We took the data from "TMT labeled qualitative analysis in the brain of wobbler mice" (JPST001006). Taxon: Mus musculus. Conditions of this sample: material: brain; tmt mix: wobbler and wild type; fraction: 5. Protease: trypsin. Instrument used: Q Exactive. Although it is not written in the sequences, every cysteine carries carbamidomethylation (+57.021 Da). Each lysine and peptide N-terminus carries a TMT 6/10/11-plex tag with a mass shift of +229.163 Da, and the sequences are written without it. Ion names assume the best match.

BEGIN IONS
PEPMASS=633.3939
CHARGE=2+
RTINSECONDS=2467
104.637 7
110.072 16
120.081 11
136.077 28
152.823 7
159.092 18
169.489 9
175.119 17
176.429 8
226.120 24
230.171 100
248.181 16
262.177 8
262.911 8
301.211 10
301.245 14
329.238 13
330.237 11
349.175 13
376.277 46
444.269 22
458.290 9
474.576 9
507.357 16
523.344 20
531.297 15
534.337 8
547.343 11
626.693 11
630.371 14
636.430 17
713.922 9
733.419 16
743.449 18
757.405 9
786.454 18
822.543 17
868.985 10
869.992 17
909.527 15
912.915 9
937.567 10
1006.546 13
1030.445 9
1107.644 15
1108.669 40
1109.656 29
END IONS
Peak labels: 376.277 -> y1, 523.344 -> y2, 636.430 -> y3, 822.543 -> y5, 937.567 -> y6, 329.238 -> b1, 444.269 -> b2, 531.297 -> b3, 630.371 -> b4, 743.449 -> b5, 301.245 -> a1, 120.081 -> Imm-F, 230.171 -> cleaved tag
Proposed peptide: VDSVLFK - 98%
PTMs: only the fixed ones | Molecular formula: C54[13C]8H102N10[15N]2O15 | Explained intensity: 40% | Bond coverage: 6 of 6 | From protein: Exostosin-like 3 (Extl3, Q9WVL6) | Protein's organism: Mus musculus | Neutral mass: 1264.773 Da | Order not fixed by the main ion series: none